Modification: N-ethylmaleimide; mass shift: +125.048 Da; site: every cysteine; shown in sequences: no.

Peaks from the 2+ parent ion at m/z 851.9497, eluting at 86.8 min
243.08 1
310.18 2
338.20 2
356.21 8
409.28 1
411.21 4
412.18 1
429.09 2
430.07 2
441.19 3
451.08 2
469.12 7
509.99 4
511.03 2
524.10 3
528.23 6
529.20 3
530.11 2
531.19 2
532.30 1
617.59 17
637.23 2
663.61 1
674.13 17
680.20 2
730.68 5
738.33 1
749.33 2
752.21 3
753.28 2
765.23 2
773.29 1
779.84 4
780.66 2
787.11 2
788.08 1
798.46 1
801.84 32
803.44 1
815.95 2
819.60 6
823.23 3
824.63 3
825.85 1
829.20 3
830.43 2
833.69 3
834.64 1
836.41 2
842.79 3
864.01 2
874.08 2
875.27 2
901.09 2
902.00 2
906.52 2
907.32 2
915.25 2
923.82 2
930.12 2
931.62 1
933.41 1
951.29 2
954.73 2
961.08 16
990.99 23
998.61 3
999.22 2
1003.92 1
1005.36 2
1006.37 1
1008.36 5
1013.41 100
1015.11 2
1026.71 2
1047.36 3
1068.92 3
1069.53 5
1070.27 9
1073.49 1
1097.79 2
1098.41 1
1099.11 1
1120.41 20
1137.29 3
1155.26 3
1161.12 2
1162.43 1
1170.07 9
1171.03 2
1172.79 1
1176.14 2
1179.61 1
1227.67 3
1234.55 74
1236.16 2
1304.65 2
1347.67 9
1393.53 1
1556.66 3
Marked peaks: 310.18 -> y2 | 524.10 -> y4 | 823.23 -> y7 | 1008.36 -> y9 | 1137.29 -> y10 | 1234.55 -> y11 | 617.59 -> y11^2+ | 1347.67 -> y12 | 674.13 -> y12^2+ | 356.21 -> b3 | 469.12 -> b4 | 1120.41 -> y10-NH3 | 441.19 -> a4 | 842.79 -> parent-H2O^2+
Putative peptide: ELILPEGQADLDVYK
Assignment confidence: 0.99
Calculated monoisotopic mass: 1701.8825 Da
Error: +1.4 ppm
Matched intensity: 33%
Bonds covered: 7 of 14
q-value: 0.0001
Neutral mass: 1701.885 Da
Order taken from the database: E1-I3, G7-Q8, A9-L11, D12-V13, Y14-K15

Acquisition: Proteins were digested with trypsin. Fragmentation: CID; instrument: Orbitrap Fusion Lumos. Fragment m/z values are accurate only to about 0.5.